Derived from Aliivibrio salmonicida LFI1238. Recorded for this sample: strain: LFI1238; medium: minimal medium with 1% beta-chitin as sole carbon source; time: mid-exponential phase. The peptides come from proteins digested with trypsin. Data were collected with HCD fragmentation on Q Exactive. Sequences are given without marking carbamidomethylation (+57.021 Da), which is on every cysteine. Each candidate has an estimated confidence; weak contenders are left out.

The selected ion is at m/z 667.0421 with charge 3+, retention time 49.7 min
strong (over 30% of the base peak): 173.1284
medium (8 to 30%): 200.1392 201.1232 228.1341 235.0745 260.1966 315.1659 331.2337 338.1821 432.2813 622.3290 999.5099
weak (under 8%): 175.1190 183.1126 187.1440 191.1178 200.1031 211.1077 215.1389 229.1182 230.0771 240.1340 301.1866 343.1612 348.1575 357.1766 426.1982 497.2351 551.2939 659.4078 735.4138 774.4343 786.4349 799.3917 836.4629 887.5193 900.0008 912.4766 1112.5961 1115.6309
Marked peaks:
ion	m/z
y2	260.1966
y3	331.2337
y4	432.2813
y6	659.4078
y7	774.4343
y8	887.5193
y10	1115.6309
y14²⁺	786.4349
y16²⁺	900.0008
b2	201.1232
b3	315.1659
b9	999.5099
b10	1112.5961
b2-H2O	183.1126
a2	173.1284
int. IT-CO	187.1440
int. AQ	200.1031
int. AK	200.1392
int. IT	215.1389
int. IN	228.1341
int. DI	229.1182
int. DN	230.0771
int. TAK	301.1866
int. LDN	343.1612
int. NLE	357.1766
Sequences that fit:
  SINLEAQKDILDNITAKL | very strong
PTMs: none | Elemental formula: C87H151N23O30 | Intensity explained: 79% | Cleavages seen: 11 of 17 | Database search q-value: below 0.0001 | Taxon: Aliivibrio salmonicida | Precursor neutral mass: 1998.104 Da
Probable second peptide in the scan: AFYDHWATGLTLAVNYR (3+, m/z 666.67): y1 175.1190, y2 338.1821, y4 551.2939, y5 622.3290, y6 735.4138, y7 836.4629